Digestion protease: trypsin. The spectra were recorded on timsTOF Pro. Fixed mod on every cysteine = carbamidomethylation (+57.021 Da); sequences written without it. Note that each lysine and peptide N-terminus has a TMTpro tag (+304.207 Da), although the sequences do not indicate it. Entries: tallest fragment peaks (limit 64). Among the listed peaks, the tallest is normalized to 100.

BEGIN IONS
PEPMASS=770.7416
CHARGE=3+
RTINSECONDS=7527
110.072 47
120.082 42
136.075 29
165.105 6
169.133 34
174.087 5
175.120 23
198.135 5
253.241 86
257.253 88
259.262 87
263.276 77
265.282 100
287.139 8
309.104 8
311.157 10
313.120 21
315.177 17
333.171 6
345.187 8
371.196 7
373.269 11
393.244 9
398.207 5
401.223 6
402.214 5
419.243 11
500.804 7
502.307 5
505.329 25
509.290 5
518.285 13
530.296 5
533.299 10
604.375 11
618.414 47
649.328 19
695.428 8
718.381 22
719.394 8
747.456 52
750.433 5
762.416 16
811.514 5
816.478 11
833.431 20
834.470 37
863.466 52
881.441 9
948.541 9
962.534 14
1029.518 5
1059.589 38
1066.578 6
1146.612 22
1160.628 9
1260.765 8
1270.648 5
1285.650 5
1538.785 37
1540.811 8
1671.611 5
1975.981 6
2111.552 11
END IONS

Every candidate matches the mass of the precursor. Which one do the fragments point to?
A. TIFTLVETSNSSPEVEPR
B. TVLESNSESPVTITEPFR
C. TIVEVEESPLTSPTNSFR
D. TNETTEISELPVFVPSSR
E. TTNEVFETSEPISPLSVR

Best fit: B
Matches among the b and y ions: 1 for A, 13 for B, 3 for C, 1 for D and 1 for E.

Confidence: high, 99%
Explained peaks: y1 at 175.120, y3 at 419.243, y5 at 649.328, y6 at 762.416, y7 at 863.466, y8 at 962.534, y9 at 1059.589, y9^2 at 530.296, y10 at 1146.612, b2 at 505.329, b3 at 618.414, b4 at 747.456, b6 at 948.541, y3-NH3 at 402.214, b5-H2O at 816.478, imm. F at 120.082